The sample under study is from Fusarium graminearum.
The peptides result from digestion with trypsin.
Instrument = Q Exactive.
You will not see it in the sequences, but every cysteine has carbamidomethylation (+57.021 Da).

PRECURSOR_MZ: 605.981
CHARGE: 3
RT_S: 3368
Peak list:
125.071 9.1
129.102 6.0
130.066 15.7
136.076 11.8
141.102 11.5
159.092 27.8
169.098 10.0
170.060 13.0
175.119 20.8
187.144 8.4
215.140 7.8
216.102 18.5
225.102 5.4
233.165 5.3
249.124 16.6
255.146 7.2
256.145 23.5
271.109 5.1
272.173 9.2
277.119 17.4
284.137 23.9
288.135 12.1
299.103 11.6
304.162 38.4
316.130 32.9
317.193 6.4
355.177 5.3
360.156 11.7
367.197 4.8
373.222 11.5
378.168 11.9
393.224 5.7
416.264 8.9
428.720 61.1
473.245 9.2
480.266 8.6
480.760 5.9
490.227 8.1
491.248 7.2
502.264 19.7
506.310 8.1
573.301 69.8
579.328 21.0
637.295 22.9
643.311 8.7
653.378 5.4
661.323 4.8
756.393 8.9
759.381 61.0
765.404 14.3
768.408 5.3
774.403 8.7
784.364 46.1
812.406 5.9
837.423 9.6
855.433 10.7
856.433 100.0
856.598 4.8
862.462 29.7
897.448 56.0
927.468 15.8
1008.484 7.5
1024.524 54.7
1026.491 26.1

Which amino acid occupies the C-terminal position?
Residue: arginine (R).

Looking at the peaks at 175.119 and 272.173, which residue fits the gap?
Gap of 97.054 observed, consistent with residue mass 97.053 for proline (P).

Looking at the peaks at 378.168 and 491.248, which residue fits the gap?
The residue mass of leucine or isoleucine (L/I) is 113.084, which matches the gap of 113.080.

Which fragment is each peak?
mz,ion
175.119,y1
272.173,y2
373.222,y3
502.264,y4
573.301,y5
759.381,y6
856.433,y7
428.720,y7++
927.468,y8
1024.524,y9
480.266,y13+++
277.119,b2
378.168,b3
491.248,b4
255.146,y2-NH3
360.156,b3-H2O
473.245,b4-H2O
661.323,b6-H2O
774.403,b7-H2O
249.124,a2
141.102,internal PA-CO
169.098,internal PA
187.144,internal TL-CO
215.140,internal TL
355.177,internal APW
159.092,imm W

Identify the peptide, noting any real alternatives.
FETLSTLPAPWAETPR (very high)
Looks chimeric with: WEIFFADER (2+, m/z 606.79): y2 304.162, b2 316.130, y4 490.227, y5 637.295, y6 784.364, y7 897.448, y8 1026.491